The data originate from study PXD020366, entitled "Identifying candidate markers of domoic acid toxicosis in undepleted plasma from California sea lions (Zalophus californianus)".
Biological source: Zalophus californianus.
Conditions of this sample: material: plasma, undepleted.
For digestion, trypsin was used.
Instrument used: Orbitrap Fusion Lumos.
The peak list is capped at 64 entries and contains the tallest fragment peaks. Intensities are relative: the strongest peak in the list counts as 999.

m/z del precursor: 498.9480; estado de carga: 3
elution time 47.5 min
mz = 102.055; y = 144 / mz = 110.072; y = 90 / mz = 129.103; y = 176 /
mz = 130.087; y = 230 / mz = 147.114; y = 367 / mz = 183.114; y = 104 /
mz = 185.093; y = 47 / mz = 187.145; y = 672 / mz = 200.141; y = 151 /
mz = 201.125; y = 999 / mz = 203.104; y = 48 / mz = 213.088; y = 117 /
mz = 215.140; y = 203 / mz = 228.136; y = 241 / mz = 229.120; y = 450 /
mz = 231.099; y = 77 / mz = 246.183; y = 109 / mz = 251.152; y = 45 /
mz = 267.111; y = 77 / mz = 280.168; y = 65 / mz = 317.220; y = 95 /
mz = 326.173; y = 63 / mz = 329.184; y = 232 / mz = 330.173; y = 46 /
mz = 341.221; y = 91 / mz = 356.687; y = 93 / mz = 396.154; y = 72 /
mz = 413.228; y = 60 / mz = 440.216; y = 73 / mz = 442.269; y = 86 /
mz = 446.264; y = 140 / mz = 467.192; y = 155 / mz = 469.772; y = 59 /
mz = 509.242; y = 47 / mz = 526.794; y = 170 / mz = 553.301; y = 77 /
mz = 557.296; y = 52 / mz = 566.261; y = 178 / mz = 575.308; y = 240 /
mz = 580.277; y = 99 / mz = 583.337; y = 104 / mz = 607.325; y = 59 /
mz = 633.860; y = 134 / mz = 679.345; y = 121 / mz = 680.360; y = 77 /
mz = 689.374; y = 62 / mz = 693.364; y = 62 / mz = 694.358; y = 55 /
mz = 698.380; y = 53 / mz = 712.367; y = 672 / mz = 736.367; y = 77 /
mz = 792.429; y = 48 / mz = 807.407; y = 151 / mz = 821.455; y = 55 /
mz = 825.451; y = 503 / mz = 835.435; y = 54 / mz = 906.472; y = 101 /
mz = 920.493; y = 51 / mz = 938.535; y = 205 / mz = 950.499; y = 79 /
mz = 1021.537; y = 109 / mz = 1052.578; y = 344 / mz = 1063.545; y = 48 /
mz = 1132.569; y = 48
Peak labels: y1+ +K 147.114, y2+ +V 246.183, y3+ +A 317.220, y4+ +E 446.264, y5+ +E 575.308, y6+ +H 712.367, y6++ 356.687, y7+ +L 825.451, y7++ 413.228, y8+ +L 938.535, y8++ 469.772, y9+ +N 1052.578, y9++ 526.794, y10++ +L 583.337, y11++ +T 633.860, y12++ +E 698.380, b2+ +VE 229.120, b5+ +TLN 557.296, y1-H2O+ 129.103, y1-NH3+ 130.087, y6-H2O+ 694.358, y12-H2O++ 689.374, a2+ 201.125, internal TL-CO 187.145, internal LN-CO 200.141, internal ET-CO 203.104, internal ET-H2O 213.088, internal TL 215.140, internal LN 228.136, internal ET 231.099, internal LH 251.152, internal HE 267.111, internal TLN 329.184, internal LNL 341.221, internal HEE 396.154, internal TLNL 442.269, internal HEEA 467.192, internal LHEE 509.242, imm E 102.055, imm H 110.072
Call: VETLNLLHEEAVK (prob. 0.90)
Modifications: none | Calculated mass: 1493.8090 Da | Precursor error: +8.8 ppm | Intensity explained: 81% | Cleavages seen: 12 of 12 | Protein: Alpha-2-macroglobulin (LOC113922167, A0A6J2D0A8) | Protein positions: 1165-1177 | Taxon: Zalophus californianus